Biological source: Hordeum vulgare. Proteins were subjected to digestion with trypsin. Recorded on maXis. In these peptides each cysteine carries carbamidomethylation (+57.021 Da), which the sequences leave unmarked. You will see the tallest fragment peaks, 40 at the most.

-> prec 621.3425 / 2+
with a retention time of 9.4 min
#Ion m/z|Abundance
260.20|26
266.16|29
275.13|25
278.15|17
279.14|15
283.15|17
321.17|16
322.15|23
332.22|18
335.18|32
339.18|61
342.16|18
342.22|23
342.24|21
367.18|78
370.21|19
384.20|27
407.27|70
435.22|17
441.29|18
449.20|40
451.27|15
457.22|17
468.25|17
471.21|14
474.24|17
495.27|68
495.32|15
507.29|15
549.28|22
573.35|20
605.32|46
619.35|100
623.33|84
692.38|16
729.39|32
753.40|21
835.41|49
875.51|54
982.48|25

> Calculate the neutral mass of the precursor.
Take the m/z, subtract 1.00728, multiply what remains by 2, and you get 1240.670 Da.

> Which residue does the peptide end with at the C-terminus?
K, that is, lysine.

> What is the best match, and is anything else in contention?
TGAHKQPDFLK
Est. probability: 99%

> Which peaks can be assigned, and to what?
{"260.20": "y2", "407.27": "y3", "619.35": "y5", "875.51": "y7", "367.18": "b4", "495.27": "b5", "623.33": "b6", "835.41": "b8", "982.48": "b9", "729.39": "y6-18", "605.32": "b6-18", "339.18": "a4", "266.16": "internal HK"}

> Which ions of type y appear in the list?
y2, y3, y5 and y7.

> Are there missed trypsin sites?
1, C-terminal to K5.